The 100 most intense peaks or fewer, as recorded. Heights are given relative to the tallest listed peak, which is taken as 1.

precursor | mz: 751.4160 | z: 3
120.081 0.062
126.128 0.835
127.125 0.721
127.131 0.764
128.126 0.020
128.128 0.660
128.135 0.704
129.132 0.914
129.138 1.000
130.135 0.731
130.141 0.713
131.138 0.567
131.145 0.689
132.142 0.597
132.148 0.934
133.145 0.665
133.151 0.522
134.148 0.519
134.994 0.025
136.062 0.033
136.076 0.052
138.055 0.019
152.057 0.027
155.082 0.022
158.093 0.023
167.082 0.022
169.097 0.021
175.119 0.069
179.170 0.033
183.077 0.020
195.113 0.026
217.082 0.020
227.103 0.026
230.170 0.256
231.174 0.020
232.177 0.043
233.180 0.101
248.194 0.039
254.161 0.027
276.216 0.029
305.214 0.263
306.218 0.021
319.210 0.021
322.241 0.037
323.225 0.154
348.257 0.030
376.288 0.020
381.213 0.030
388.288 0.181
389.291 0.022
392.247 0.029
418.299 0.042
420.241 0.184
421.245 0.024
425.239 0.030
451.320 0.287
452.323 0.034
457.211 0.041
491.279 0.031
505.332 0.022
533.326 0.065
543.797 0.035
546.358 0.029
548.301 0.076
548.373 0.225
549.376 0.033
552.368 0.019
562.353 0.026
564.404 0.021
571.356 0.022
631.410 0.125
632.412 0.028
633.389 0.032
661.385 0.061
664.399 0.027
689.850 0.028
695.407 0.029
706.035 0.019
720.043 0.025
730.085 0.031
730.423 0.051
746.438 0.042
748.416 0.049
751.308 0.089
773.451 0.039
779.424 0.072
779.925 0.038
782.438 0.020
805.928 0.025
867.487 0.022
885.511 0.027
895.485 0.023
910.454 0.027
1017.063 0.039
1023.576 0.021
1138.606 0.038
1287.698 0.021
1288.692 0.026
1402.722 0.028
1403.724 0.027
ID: [TMTpro]-DAGLSFK[TMTpro]DDM[Oxidation]PK[TMTpro] (0.99)
Mods: a TMTpro tag on the N-terminus, a TMTpro tag on K7, oxidation on M10 and a TMTpro tag on K12
Formula: C81[13C]21H165N17[15N]6O30S
Calculated mass: 2251.2340 Da
Intensity explained: 86%
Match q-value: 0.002
Protein's organism: Mus musculus
Measured neutral mass: 2251.226 Da
Residues the ladder does not order: none
What each peak is: 120.081 imm F, 126.128 tag reporter, 127.125 tag reporter, 127.131 tag reporter, 128.126 tag reporter, 128.128 tag reporter, 128.135 tag reporter, 129.132 tag reporter, 129.138 tag reporter, 130.135 tag reporter, 130.141 tag reporter, 131.138 tag reporter, 131.145 tag reporter, 132.142 tag reporter, 132.148 tag reporter, 133.145 tag reporter, 133.151 tag reporter, 134.148 tag reporter, 305.214 whole tag, 306.218 whole tag iso1, 392.247 a1, 420.241 b1, 421.245 b1 iso1, 451.320 y1, 452.323 y1 iso1, 491.279 b2, 548.301 b3, 548.373 y2, 549.376 y2 iso1, 631.410 y3-CH4SO, 632.412 y3-CH4SO iso1, 633.389 a4, 661.385 b4, 664.399 b7++, 695.407 y3, 730.085 p-CH4SO+++, 730.423 p-CH4SO+++ iso1, 746.438 y4-CH4SO, 748.416 b5, 779.424 b9++, 779.925 b9++ iso1, 782.438 SFK[TMTpro]D internal, 867.487 a6, 895.485 b6

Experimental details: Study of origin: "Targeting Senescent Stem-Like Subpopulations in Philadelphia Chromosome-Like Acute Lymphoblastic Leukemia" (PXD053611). The specimen is from Mus musculus. Sample conditions: run type: fraction series; material: leukemia cells from xenograft; health: CRLF2-rearranged Ph-like B-cell acute lymphoblastic leukemia; treatment: ruxolitinib in vivo; extract: TiO2 phosphopeptide enrichment; mixed channels: ruxolitinib 0, 3, 7, 28, 56 days in two xenograft models; fraction: 16. Protease for the digest: trypsin. Fragmentation: HCD; instrument: Q Exactive HF.